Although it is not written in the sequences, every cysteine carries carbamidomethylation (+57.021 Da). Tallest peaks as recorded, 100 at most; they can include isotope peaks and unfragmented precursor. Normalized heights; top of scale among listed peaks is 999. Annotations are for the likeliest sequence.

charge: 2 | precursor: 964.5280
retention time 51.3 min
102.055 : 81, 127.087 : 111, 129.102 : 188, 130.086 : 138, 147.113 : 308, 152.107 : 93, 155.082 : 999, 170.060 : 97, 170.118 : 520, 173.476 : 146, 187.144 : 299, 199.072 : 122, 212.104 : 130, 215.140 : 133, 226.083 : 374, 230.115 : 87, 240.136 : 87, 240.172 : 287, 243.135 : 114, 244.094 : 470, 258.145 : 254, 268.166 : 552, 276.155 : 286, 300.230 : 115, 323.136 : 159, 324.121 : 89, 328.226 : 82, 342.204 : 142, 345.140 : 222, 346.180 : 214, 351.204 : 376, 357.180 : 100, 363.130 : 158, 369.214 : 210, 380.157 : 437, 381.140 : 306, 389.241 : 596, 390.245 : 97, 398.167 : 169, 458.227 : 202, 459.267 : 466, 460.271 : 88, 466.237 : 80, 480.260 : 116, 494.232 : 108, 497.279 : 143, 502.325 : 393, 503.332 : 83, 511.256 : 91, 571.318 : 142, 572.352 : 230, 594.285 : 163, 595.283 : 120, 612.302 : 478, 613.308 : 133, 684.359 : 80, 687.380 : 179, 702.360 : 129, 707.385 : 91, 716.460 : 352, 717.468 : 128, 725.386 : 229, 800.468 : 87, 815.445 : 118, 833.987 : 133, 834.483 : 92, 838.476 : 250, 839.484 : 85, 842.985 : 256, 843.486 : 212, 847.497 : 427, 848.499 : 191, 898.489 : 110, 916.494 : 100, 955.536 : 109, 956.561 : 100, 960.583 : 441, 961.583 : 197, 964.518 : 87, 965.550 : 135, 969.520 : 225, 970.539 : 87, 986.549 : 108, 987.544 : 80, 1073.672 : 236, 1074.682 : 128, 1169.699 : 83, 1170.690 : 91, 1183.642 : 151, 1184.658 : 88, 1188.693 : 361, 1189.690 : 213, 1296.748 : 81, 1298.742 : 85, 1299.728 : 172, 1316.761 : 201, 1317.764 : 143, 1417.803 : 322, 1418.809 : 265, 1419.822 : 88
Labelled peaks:
147.11,y(1) +K
276.16,y(2) +E
389.24,y(3) +L
502.33,y(4) +I
716.46,y(5) +K(+86.04)
847.50,y(6) +M
960.58,y(7) +I
1073.67,y(8) +I
1188.69,y(9) +D
1316.76,y(10) +Q
1417.80,y(11) +T
842.99,y(14)^2 +PGL
244.09,b(2) +EN
398.17,b(4) +PG
511.26,b(5) +L
612.30,b(6) +T
129.10,y(1)-18
130.09,y(1)-17
258.15,y(2)-18
1170.69,y(9)-18
1298.74,y(10)-18
1299.73,y(10)-17
833.99,y(14)-18^2
226.08,b(2)-18
323.14,b(3)-18
324.12,b(3)-17
380.16,b(4)-18
381.14,b(4)-17
494.23,b(5)-17
594.29,b(6)-18
102.06,a(1)
127.09,int(PG-28)
155.08,int(PG)
187.14,int(LT-28)
212.10,int(NP)
215.14,int(LT)
230.12,int(TQ)
243.14,int(LE)
268.17,int(PGL)
300.23,int(K(+86.04)I-28)
328.23,int(K(+86.04)I)
342.20,int(DII)
345.14,int(TQD)
346.18,int(MK(+86.04))
357.18,int(QDI)
369.21,int(PGLT)
458.23,int(LTQD)
459.27,int(IMK(+86.04))
572.35,int(IIMK(+86.04))
390.25,y(3) 13C
460.27,int(IMK(+86.04)) 13C
503.33,y(4) 13C
595.28,b(6)-18 13C
613.31,b(6) 13C
717.47,y(5) 13C
834.48,y(14)-18^2 13C
843.49,y(14)^2 13C
848.50,y(6) 13C
961.58,y(7) 13C
1074.68,y(8) 13C
1189.69,y(9) 13C
1317.76,y(10) 13C
1418.81,y(11) 13C
1419.82,y(11) 13C2
Proposed peptide: ENPGLTQDIIMK(+86.04)ILEK (highly likely)
Modifications: hydroxyisobutyrylation on K12
Molecular formula: C85H146N20O28S
Mass error: +4.1 ppm
Share of listed intensity explained: 74%
Backbone bonds with an ion: 13 of 15
From protein: Programmed cell death protein 10 (Pdcd10, Q8VE70)

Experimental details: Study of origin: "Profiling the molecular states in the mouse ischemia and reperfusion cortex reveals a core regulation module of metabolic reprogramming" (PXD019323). Biological source: Mus musculus. Proteolysis: trypsin. Instrument used: Q Exactive Plus. Fragmentation used: HCD.